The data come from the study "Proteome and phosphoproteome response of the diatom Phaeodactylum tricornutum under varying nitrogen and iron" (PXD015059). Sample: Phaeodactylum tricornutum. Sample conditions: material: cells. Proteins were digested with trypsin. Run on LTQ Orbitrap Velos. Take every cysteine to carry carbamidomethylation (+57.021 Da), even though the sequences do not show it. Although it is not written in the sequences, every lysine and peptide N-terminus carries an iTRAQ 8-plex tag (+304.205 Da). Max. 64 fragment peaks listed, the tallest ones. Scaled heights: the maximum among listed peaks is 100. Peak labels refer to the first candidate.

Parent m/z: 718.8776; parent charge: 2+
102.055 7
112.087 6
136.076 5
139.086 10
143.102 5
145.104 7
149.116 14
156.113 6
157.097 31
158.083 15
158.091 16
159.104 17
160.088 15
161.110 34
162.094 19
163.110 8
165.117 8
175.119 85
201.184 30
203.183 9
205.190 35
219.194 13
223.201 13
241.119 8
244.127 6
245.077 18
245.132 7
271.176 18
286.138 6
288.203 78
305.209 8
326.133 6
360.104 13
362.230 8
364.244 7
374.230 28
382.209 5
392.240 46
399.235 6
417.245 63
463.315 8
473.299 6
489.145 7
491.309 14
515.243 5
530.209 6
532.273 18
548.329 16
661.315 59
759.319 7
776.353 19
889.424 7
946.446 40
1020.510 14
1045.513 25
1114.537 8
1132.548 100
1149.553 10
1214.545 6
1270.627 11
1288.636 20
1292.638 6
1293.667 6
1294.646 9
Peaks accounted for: 175.119 y1+ | 288.203 y2+ | 417.245 y3+ | 532.273 y4+ | 661.315 y5+ | 889.424 y7+ | 946.446 y8+ | 1045.513 y9+ | 392.240 b1+ | 491.309 b2+ | 548.329 b3+ | 1020.510 b7+ | 1149.553 b8+ | 158.091 y1-NH3+ | 271.176 y2-NH3+ | 399.235 y3-H2O+ | 515.243 y4-NH3+ | 759.319 y6-NH3+ | 473.299 b2-H2O+ | 364.244 a1+ | 463.315 a2+ | 157.097 internal VG | 245.077 internal DE | 286.138 internal GLD | 360.104 internal DED | 489.145 internal DEDE | 102.055 E immonium | 112.087 R-NH3 immonium
Shortlist: {"SVGLDEDEIR": "high, 99%"}
Molecular formula: C53[13C]7H101N16[15N]O23; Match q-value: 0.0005; From protein: Uncharacterized protein (PHATRDRAFT_37959, B7G4J1); Neutral mass: 1435.741 Da; Order not shown by the fragments: L4-D5